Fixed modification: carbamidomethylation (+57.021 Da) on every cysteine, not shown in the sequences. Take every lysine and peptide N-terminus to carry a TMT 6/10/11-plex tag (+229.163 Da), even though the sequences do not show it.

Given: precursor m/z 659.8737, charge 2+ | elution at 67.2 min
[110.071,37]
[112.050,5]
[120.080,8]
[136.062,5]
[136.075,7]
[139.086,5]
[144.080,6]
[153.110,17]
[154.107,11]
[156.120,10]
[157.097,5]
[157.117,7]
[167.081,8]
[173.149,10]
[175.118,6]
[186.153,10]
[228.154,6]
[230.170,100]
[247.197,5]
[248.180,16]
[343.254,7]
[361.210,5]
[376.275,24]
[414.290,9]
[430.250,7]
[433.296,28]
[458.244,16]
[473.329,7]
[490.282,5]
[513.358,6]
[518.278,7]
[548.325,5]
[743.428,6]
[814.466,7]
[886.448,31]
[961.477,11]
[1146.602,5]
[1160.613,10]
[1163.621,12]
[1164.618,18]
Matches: {"LGAADGGDGK": "probable"}
Mods: only the fixed ones
Molecular formula: C50[13C]8H97N13[15N]2O19
Calculated mass: 1317.7294 Da
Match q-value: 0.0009
Observed mass: 1317.733 Da
Residues the ladder does not order: G2-G7
Fragment ions: 376.275 -> y(1), 433.296 -> y(2), 548.325 -> y(3), 343.254 -> b(1), 886.448 -> b(8), 230.170 -> tag ion

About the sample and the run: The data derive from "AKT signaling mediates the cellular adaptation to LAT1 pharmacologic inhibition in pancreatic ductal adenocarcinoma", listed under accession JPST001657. Biological source: Homo sapiens. Digestion: trypsin. These spectra were measured on Q Exactive.